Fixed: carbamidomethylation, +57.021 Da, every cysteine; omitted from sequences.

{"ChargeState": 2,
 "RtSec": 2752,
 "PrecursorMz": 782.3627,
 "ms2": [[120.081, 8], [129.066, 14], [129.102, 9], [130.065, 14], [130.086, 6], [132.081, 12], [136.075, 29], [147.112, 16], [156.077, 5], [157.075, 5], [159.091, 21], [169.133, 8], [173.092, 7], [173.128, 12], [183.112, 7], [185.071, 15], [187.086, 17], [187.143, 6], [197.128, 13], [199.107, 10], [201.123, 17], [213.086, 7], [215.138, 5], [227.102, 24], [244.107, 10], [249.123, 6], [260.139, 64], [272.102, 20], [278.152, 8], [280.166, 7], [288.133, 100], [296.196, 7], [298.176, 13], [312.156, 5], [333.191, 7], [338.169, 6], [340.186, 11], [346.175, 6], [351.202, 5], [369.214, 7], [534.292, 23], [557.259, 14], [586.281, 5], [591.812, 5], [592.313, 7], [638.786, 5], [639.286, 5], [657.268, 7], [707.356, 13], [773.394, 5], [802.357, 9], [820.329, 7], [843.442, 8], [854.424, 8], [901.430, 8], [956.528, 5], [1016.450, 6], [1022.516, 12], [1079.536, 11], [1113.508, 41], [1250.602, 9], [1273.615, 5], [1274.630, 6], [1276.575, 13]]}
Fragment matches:
147.112 → y_1
586.281 → y_4
802.357 → y_6
901.430 → y_7
1016.450 → y_8
1113.508 → y_9
557.259 → y_9²⁺
1276.575 → y_10
638.786 → y_10²⁺
288.133 → b_2
129.102 → y_1-H2O
130.086 → y_1-NH3
260.139 → a_2
213.086 → int(PD)
312.156 → int(PDV)
657.268 → int(PDVSEE)
120.081 → immonium F
136.075 → immonium Y
159.091 → immonium W
639.286 → y_10²⁺ 13C
Sequence: TWYPDVSEEYFK [very likely, 90%]
Mods: none
Mass error: +11.5 ppm
Share of listed intensity explained: 47%
Backbone bonds with an ion: 7 of 11
Stretches of unproven order: T1-W2, S7-E8, E9-F11

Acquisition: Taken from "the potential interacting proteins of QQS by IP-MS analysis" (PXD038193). The sample was prepared from Arabidopsis thaliana. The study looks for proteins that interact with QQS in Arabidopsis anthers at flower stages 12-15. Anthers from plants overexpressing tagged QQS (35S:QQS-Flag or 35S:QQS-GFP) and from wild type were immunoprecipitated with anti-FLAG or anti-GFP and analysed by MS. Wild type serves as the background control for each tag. Experimental condition: material: anthers; time: flower stage 12-15; genotype: wild type; extract: anti-FLAG immunoprecipitation. Proteins were subjected to digestion with trypsin. Precursors were fragmented using HCD; instrument: LTQ.